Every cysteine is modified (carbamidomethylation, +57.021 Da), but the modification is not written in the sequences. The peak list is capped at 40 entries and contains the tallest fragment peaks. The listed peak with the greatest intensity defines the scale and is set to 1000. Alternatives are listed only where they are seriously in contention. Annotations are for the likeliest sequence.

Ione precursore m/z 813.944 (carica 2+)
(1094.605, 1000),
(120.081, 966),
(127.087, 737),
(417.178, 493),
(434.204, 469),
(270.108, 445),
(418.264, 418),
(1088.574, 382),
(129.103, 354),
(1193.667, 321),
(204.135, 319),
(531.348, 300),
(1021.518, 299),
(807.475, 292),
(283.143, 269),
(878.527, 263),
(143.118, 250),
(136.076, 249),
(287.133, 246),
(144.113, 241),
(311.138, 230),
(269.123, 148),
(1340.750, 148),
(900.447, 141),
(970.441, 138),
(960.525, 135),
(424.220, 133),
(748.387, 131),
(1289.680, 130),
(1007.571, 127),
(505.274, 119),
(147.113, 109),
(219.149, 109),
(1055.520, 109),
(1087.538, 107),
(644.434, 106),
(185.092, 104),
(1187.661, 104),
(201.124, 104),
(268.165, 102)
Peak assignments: 147.113 (y1 +K), 204.135 (y2 +G), 418.264 (y4 +TL), 531.348 (y5 +I), 644.434 (y6 +L), 878.527 (y8 +AY), 1007.571 (y9 +E), 1094.605 (y10 +S), 1193.667 (y11 +V), 1340.750 (y12 +F), 287.133 (b2 +[Carbamyl]-KD), 434.204 (b3 +F), 129.103 (y1-H2O), 269.123 (b2-H2O), 270.108 (b2-NH3), 417.178 (b3-NH3), 144.113 (a1), 120.081 (F immonium), 136.076 (Y immonium)
Sequences that fit:
1) [Carbamyl]-KDFVSEAYLITLGK, probability 0.75
2) [Carbamyl]-KDFVSEAYLLTLGK, probability 0.20

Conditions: Biological source: Homo sapiens. Sample details: strain: LoVo. Cleaved with trypsin. Frag. method: HCD.